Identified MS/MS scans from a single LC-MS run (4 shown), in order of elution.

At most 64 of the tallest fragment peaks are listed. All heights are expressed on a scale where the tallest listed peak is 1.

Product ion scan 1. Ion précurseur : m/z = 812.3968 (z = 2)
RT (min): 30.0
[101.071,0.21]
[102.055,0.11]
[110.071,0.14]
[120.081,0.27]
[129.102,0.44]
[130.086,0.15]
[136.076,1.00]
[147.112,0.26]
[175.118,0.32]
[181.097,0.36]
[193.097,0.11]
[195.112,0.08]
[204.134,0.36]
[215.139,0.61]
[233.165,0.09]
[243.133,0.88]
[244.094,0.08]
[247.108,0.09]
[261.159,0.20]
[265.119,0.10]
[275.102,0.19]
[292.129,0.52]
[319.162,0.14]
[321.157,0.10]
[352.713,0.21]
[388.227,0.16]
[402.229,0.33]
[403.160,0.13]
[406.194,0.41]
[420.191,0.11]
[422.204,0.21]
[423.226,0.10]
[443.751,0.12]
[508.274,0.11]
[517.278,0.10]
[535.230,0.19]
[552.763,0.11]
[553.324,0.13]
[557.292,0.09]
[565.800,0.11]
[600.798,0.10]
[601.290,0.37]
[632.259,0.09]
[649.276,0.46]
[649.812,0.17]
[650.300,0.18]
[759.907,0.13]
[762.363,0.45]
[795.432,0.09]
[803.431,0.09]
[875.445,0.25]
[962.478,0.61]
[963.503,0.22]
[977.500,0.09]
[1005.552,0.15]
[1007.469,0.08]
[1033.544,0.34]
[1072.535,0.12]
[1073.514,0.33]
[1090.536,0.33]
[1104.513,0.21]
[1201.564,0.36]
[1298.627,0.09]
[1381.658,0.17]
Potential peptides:
1. LEYQQSLLNESDGK - 99%
Calculated monoisotopic mass: 1622.7788 Da
Bonds covered: 11 of 13
From protein: Damage-control phosphatase ARMT1 (ARMT1, Q9H993)
Fragment matches: imm. Q at 101.071 | imm. E at 102.055 | y1-H2O+ at 129.102 | y1-NH3+ at 130.086 | imm. Y at 136.076 | y1+ at 147.112 | y2+ at 204.134 | a2+ at 215.139 | b2+ at 243.133 | int NE at 244.094 | int YQ at 292.129 | y3+ at 319.162 | b3+ at 406.194 | y5+ at 535.230 | y11-H2O++ at 600.798 | y11-NH3++ at 601.290 | y6+ at 649.276 | y7+ at 762.363 | y8+ at 875.445 | y9+ at 962.478 | b9-NH3+ at 1072.535 | y10-NH3+ at 1073.514 | y10+ at 1090.536 | b10-NH3+ at 1201.564 | y12+ at 1381.658

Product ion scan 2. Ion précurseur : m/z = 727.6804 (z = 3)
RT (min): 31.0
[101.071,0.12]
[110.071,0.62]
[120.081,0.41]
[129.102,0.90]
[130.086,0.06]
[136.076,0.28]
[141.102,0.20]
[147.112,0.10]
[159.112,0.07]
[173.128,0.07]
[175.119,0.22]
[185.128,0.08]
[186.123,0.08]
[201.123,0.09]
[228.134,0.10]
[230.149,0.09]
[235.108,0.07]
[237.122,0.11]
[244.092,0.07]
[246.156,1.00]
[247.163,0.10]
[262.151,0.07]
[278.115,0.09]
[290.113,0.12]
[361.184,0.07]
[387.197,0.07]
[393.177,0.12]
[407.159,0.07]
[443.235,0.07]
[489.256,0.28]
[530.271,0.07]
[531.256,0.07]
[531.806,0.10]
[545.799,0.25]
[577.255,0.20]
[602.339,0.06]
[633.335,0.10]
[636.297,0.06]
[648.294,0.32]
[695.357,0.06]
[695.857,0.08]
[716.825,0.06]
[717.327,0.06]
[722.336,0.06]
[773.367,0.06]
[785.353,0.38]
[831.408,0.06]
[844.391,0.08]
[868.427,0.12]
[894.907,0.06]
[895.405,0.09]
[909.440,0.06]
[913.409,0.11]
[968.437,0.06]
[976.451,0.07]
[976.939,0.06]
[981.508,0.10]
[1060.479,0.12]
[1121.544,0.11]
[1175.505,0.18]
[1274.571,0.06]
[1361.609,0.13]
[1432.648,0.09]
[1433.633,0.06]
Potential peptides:
1. KTYGADLASVDFQHASEDAR - 99%
Calculated monoisotopic mass: 2180.0134 Da
Bonds covered: 15 of 19
From protein: Leukocyte elastase inhibitor (SERPINB1, P30740)
Fragment matches: imm. Q at 101.071 | imm. H at 110.071 | imm. F at 120.081 | imm. Y at 136.076 | y1+ at 175.119 | int LA at 185.128 | b2+ at 230.149 | int GAD at 244.092 | y2+ at 246.156 | y3+ at 361.184 | y7++ at 393.177 | y5+ at 577.255 | b6+ at 636.297 | y6+ at 648.294 | y13++ at 716.825 | y13++ M+1 at 717.327 | y14++ at 773.367 | y7+ at 785.353 | y17++ at 894.907 | y8-H2O+ at 895.405 | y8+ at 913.409 | b18++ at 968.437 | y9+ at 1060.479 | b11+ at 1121.544 | y10+ at 1175.505 | y11+ at 1274.571 | y12+ at 1361.609 | y13+ at 1432.648

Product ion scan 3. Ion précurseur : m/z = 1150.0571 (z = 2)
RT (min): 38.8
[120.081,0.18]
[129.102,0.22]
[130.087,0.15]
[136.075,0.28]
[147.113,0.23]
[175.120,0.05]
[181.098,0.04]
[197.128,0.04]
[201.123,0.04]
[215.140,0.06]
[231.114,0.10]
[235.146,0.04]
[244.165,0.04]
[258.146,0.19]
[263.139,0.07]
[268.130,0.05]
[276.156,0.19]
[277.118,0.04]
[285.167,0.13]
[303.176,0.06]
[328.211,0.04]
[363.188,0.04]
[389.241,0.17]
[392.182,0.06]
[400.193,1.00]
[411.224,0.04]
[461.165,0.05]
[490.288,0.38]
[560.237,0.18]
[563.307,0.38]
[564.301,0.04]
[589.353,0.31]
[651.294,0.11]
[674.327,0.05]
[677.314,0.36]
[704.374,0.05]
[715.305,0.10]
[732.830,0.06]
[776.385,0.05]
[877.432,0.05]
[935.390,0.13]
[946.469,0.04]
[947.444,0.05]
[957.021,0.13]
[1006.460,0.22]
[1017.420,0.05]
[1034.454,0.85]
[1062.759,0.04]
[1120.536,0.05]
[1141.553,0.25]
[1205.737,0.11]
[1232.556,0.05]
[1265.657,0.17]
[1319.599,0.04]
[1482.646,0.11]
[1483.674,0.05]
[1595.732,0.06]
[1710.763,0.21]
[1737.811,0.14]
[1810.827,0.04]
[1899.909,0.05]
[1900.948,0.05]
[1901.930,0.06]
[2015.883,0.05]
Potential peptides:
1. RQN(deam)GEEGYVPTSYIDVTLEK - 99%
Calculated monoisotopic mass: 2298.1016 Da
Bonds covered: 14 of 19
From protein: Formin-binding protein 1-like (FNBP1L, Q5T0N5)
Fragment matches: y1-H2O+ at 129.102 | y1-NH3+ at 130.087 | imm. Y at 136.075 | y1+ at 147.113 | int VP at 197.128 | int VT at 201.123 | int TL at 215.140 | int YV-CO at 235.146 | y2-H2O+ at 258.146 | int YV at 263.139 | y2+ at 276.156 | b2+ at 285.167 | y3+ at 389.241 | int YID at 392.182 | b3+ at 400.193 | y4+ at 490.288 | y5+ at 589.353 | b12-H2O++ at 651.294 | int PTSYID at 677.314 | y6+ at 704.374 | b6+ at 715.305 | b13-H2O++ at 732.830 | b8+ at 935.390 | b17-NH3++ at 947.444 | a9+ at 1006.460 | b9-NH3+ at 1017.420 | b9+ at 1034.454 | parent-NH3++ at 1141.553 | b11+ at 1232.556 | y11+ at 1265.657 | b12+ at 1319.599 | b13+ at 1482.646 | b14+ at 1595.732 | b15+ at 1710.763 | y17+ at 1899.909

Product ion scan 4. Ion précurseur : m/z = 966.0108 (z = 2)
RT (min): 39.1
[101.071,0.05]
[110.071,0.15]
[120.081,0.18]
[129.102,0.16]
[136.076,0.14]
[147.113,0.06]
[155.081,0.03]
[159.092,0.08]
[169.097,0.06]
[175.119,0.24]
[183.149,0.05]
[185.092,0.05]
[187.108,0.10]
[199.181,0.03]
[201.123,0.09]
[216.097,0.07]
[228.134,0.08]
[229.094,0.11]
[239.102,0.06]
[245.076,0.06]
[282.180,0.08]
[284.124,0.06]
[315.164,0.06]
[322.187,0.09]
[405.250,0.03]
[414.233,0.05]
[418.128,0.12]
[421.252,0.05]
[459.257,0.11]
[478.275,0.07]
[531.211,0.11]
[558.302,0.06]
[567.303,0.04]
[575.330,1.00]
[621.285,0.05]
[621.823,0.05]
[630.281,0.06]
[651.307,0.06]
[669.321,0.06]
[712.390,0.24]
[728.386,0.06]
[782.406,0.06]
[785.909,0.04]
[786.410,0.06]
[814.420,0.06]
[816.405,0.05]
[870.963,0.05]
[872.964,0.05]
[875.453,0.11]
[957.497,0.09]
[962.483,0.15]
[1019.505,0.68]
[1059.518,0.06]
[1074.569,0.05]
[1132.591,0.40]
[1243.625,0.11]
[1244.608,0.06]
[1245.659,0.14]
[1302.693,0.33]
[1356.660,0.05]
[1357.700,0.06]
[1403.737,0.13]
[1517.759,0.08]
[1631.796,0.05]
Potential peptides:
1. VSINNTGLLGSYHPGVFR - 99%
Calculated monoisotopic mass: 1930.0061 Da
Bonds covered: 16 of 17
Fragment matches: imm. H at 110.071 | imm. F at 120.081 | imm. Y at 136.076 | int PG at 155.081 | b2-H2O+ at 169.097 | y1+ at 175.119 | b2+ at 187.108 | int SI at 201.123 | int NT at 216.097 | int IN at 228.134 | int NN at 229.094 | b3-H2O+ at 282.180 | int SIN at 315.164 | y2+ at 322.187 | b4+ at 414.233 | y3+ at 421.252 | y4+ at 478.275 | y5-NH3+ at 558.302 | y5+ at 575.330 | b7-NH3+ at 669.321 | y6+ at 712.390 | b8-NH3+ at 782.406 | y15++ at 816.405 | y16++ at 872.964 | y7+ at 875.453 | parent-NH3++ at 957.497 | y8+ at 962.483 | y9+ at 1019.505 | y10+ at 1132.591 | y11+ at 1245.659 | y12+ at 1302.693 | y13+ at 1403.737 | y14+ at 1517.759

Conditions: Biological source: Homo sapiens. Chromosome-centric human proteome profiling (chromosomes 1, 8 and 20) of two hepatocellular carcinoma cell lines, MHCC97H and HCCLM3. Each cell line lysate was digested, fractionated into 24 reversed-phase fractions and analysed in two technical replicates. The sample: run type: fraction series; strain: MHCC97H; material: cells; health: hepatocellular carcinoma; method: Q Exactive, data-dependent LC-MS/MS. The spectra were recorded with HCD fragmentation.